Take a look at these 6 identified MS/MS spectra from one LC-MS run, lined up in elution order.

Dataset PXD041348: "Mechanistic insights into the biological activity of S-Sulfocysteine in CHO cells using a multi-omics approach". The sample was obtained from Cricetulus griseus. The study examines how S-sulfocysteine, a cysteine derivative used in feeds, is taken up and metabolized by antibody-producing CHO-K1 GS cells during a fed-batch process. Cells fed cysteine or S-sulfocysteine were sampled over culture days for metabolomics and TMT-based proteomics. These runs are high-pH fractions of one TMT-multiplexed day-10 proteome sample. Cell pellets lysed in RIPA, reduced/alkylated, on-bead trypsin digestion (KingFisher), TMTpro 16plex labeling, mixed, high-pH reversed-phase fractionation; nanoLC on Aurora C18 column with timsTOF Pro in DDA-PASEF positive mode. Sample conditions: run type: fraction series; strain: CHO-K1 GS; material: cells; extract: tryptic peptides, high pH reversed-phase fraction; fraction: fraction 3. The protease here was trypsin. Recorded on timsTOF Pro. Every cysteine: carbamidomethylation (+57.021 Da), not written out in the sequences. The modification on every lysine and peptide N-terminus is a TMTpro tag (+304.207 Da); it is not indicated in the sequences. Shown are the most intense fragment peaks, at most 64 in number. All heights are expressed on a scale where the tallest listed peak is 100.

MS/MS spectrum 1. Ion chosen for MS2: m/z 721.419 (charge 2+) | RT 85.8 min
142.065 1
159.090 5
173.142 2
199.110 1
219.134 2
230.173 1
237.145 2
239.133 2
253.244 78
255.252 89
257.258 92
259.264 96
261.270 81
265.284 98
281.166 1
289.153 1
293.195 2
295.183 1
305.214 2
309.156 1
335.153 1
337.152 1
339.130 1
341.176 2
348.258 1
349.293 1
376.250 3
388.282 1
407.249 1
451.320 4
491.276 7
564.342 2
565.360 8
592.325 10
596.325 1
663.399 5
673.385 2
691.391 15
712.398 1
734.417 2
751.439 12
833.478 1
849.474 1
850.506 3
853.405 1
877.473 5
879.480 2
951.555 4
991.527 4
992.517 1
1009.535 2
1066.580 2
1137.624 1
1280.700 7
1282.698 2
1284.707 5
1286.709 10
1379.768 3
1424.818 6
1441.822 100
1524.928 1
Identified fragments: 451.320 [y1], 565.360 [y2], 751.439 [y3], 850.506 [y4], 951.555 [y5], 1066.580 [y6], 376.250 [b1], 491.276 [b2], 592.325 [b3], 691.391 [b4], 877.473 [b5], 734.417 [y3-NH3], 833.478 [y4-NH3], 673.385 [b4-H2O], 348.258 [a1], 663.399 [a4], 849.474 [a5], 1441.822 [precursor], 159.090 [W immonium], 305.214 [cleaved tag]
Match: ADTVWNK
Est. probability: 90%

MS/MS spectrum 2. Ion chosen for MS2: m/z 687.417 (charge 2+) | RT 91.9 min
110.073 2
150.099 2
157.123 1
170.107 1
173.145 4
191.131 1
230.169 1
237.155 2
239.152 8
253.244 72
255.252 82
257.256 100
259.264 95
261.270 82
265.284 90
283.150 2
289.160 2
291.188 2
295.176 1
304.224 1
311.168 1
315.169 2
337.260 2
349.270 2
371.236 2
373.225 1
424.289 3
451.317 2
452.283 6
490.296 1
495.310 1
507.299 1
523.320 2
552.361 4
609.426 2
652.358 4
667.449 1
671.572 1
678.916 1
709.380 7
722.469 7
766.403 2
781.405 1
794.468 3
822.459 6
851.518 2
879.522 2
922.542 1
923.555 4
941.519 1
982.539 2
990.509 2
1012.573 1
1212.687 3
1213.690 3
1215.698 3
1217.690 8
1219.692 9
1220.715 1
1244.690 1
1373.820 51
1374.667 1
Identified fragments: 451.317 [y1], 552.361 [y2], 722.469 [y4], 851.518 [y5], 922.542 [y6], 452.283 [b1], 523.320 [b2], 652.358 [b3], 709.380 [b4], 822.459 [b5], 424.289 [a1], 794.468 [a5], 678.916 [precursor-NH3^2+], 1373.820 [precursor]
Match: FAEGITK
Est. probability: 90%

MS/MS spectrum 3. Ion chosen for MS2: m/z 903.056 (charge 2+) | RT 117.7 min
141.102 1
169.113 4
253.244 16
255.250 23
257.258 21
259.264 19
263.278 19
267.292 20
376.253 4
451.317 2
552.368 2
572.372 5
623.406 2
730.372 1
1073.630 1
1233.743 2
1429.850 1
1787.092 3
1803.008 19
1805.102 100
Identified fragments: 451.317 [y1], 552.368 [y2], 623.406 [y3], 1233.743 [y9], 1429.850 [y11], 376.253 [b1], 572.372 [b3], 1805.102 [precursor]
Match: APVPASELLATK
Est. probability: 90%

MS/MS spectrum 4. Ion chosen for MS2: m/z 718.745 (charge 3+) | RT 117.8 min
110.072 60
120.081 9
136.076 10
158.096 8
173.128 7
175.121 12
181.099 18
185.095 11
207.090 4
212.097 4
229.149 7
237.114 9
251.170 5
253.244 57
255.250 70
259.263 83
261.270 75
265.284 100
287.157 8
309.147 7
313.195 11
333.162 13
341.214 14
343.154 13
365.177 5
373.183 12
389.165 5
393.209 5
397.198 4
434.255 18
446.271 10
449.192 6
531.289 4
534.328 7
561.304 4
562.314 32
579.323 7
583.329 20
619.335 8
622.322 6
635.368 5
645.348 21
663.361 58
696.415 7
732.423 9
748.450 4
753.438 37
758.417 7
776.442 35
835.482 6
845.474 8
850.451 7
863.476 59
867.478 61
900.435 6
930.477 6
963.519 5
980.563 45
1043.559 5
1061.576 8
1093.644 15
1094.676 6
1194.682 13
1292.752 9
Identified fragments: 175.121 [y1], 446.271 [y4], 583.329 [y5], 696.415 [y6], 753.438 [y7], 867.478 [y8], 980.563 [y9], 1093.644 [y10], 1194.682 [y11], 434.255 [b1], 562.314 [b2], 663.361 [b3], 776.442 [b4], 863.476 [b5], 1061.576 [b7], 850.451 [y8-NH3], 645.348 [b3-H2O], 845.474 [b5-H2O], 1043.559 [b7-H2O], 635.368 [a3], 748.450 [a4], 835.482 [a5], 110.072 [H immonium]
Match: EQTLSPTIINGLHSIAR
Est. probability: 99%

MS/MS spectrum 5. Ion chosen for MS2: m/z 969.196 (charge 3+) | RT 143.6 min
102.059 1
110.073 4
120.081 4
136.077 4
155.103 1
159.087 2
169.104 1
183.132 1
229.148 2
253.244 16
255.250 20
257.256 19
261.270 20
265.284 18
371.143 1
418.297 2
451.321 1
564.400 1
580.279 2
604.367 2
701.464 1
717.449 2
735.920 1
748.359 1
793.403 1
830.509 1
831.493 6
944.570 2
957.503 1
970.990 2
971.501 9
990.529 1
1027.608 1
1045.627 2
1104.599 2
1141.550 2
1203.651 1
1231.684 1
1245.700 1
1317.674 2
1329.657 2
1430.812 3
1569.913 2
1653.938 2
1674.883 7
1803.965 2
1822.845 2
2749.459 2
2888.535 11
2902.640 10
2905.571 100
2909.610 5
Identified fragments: 451.321 [y1], 564.400 [y2], 701.464 [y3], 830.509 [y4], 990.529 [y5], 1104.599 [y6], 1203.651 [y7], 1317.674 [y8], 1674.883 [y11], 1803.965 [y12], 418.297 [b1], 604.367 [b3], 717.449 [b4], 831.493 [b5], 944.570 [b6], 1045.627 [b7], 1231.684 [b9], 1027.608 [b7-H2O], 2905.571 [precursor], 110.073 [H immonium], 120.081 [F immonium]
Match: LGEINITGEPFLNVNCEHIK
Est. probability: 99%

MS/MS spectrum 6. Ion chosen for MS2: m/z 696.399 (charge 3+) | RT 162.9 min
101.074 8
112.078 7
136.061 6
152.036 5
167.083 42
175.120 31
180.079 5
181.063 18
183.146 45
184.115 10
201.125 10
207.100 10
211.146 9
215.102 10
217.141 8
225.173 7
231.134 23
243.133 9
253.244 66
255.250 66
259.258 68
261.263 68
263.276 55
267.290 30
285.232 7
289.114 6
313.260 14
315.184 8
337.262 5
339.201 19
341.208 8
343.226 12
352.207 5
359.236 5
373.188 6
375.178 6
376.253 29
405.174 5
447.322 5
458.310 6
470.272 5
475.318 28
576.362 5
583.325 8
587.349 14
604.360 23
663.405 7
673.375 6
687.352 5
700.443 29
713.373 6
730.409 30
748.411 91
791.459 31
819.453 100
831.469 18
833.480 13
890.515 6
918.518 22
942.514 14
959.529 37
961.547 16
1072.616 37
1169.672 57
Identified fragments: 175.120 [y1], 359.236 [y3], 458.310 [y4], 587.349 [y5], 700.443 [y6], 831.469 [y7], 959.529 [y8], 1072.616 [y9], 1169.672 [y10], 376.253 [b1], 475.318 [b2], 604.360 [b3], 748.411 [b5], 819.453 [b6], 918.518 [b7], 942.514 [y8-NH3], 673.375 [b4-H2O], 730.409 [b5-H2O], 447.322 [a2], 576.362 [a3], 791.459 [a6], 243.133 [int LE], 339.201 [int PLQ], 373.188 [int LQM], 583.325 [int PLQML]
Match: AVESGAVPLQMLEVAIR
Est. probability: 99%